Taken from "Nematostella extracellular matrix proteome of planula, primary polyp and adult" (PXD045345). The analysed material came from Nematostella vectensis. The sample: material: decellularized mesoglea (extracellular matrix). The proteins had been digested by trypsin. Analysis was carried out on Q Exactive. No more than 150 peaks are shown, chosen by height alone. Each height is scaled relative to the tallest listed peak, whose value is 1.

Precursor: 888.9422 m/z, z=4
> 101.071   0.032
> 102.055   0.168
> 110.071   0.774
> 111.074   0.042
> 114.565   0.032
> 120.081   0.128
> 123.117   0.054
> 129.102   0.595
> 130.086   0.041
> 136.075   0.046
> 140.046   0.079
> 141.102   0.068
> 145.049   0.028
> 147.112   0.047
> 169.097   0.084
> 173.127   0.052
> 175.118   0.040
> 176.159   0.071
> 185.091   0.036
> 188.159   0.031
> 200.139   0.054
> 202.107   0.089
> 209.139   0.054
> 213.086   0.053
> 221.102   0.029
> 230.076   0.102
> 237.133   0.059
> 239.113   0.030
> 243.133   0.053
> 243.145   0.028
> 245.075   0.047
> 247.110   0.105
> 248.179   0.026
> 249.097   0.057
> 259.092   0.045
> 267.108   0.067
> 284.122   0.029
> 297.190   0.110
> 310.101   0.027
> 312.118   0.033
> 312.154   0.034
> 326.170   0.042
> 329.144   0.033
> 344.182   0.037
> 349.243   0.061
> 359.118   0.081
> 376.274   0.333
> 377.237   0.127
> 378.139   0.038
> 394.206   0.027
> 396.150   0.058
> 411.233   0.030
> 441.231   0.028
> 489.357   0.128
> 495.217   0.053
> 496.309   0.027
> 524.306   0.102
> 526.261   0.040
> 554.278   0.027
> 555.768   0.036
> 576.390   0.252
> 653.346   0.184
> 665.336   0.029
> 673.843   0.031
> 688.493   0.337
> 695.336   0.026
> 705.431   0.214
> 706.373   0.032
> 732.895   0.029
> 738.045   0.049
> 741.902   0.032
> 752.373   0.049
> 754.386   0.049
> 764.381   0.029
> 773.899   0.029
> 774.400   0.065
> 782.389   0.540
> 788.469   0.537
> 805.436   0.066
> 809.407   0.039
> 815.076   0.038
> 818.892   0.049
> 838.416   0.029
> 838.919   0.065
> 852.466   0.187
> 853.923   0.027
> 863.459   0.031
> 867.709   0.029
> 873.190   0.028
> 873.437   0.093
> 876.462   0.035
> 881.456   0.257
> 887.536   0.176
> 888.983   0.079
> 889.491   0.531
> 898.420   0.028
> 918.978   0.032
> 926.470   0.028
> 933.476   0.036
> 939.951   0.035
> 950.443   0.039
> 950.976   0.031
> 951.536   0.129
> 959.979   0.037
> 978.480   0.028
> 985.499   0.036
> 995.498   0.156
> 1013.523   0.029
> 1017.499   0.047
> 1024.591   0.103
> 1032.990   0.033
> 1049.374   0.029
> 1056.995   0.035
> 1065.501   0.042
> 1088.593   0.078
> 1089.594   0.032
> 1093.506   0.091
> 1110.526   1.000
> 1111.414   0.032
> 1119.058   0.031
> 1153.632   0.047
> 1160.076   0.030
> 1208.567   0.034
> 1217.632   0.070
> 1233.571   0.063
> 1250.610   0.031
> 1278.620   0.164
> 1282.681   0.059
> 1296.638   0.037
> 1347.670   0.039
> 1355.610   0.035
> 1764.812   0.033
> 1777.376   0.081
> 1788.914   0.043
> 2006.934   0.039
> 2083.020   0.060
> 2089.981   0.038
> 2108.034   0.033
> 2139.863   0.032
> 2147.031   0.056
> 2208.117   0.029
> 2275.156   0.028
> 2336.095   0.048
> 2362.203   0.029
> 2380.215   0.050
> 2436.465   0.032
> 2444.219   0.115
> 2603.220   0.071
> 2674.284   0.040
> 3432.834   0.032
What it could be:
  FFEEVNDPAK(+229.16)NDELETVEEHVM(+15.99)ESLK(+229.16) (highly likely, 90%)
Modified residues: a TMT 6/10/11-plex tag on K10, oxidation on M22 and a TMT 6/10/11-plex tag on K26; Molecular formula: C150[13C]8H244N34[15N]2O54S; Precursor error: +0.4 ppm; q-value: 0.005; From protein: Very long-chain specific acyl-CoA dehydrogenase, mitochondrial (NEMVEDRAFT_v1g226991, A7SA87); Residues: 38-63; Measured neutral mass: 3551.740 Da; Order taken from the database: F1-K10, N11-E13, T16-V17
Fragment annotation:
102.06,immonium E
110.07,immonium H
111.07,immonium H iso1
120.08,immonium F
284.12,int DPA
326.17,int LET-H2O
329.14,int VND
344.18,int LET
359.12,int NDE
376.27,y1
378.14,int EEH-H2O
396.15,int EEH
489.36,y2
495.22,int VEEH
576.39,y3
665.34,y9-NH3(2+)
673.84,y9(2+)
705.43,y4
741.90,y11-CH4SO(2+)
752.37,b11-NH3(2+)
773.90,y11(2+)
788.47,y5-CH4SO
838.42,y12(2+)
852.47,y5
887.54,y6-CH4SO
950.98,y14-NH3(2+)
951.54,y6
1024.59,y7-CH4SO
1065.50,y16-NH3(2+)
1088.59,y7
1089.59,y7 iso1
1153.63,y8-CH4SO
1217.63,y8
1282.68,y9-CH4SO
1764.81,b13
1788.91,y13
2006.93,b15
2083.02,y16-CH4SO
2089.98,b16-H2O
2147.03,y16
2336.10,b18